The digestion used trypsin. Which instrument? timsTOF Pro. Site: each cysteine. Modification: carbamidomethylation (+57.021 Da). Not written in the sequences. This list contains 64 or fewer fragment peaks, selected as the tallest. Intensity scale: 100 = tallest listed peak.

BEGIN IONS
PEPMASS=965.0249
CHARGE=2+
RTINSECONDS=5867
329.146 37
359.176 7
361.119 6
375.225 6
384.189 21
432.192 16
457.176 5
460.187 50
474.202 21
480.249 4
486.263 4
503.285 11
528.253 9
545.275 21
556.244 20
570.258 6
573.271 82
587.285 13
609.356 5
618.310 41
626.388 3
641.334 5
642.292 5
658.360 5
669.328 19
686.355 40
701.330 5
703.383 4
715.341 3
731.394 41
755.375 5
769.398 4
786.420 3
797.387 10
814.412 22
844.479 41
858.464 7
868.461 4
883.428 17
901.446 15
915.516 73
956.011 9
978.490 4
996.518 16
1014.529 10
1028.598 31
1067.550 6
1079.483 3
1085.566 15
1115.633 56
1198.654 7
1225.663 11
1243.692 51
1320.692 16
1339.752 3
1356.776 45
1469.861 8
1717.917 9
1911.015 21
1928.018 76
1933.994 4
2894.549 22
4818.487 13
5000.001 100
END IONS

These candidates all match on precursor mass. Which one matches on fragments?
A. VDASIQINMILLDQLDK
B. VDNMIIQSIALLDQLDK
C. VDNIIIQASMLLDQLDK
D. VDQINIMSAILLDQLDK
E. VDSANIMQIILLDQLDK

Candidate B. Matching the b and y ions to the spectrum gives 9 for A, 20 for B, 8 for C, 11 for D and 7 for E.

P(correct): 0.99
Fragment annotation: 573.271 is b(5), 915.516 is y(8), 1115.633 is y(10), 1243.692 is y(11), 460.187 is b(4), 1356.776 is y(12), 618.310 is y(5), 844.479 is y(7), 731.394 is y(6), 686.355 is b(6), 329.146 is b(3), 1028.598 is y(9), 814.412 is b(7), 545.275 is a(5), 474.202 is int. DNMI, 556.244 is b(5)-NH3, 669.328 is b(6)-NH3, 883.428 is b(8)-H2O, 432.192 is a(4), 996.518 is b(9)-H2O, 1085.566 is b(10), 901.446 is b(8), 503.285 is y(4), 797.387 is b(7)-NH3, 1014.529 is b(9), 956.011 is parent-H2O++, 1469.861 is y(13), 359.176 is int. NMI, 1198.654 is b(11), 375.225 is y(3), 361.119 is int. DNM, 1067.550 is b(10)-H2O, 658.360 is a(6), 1339.752 is y(12)-NH3, 786.420 is a(7)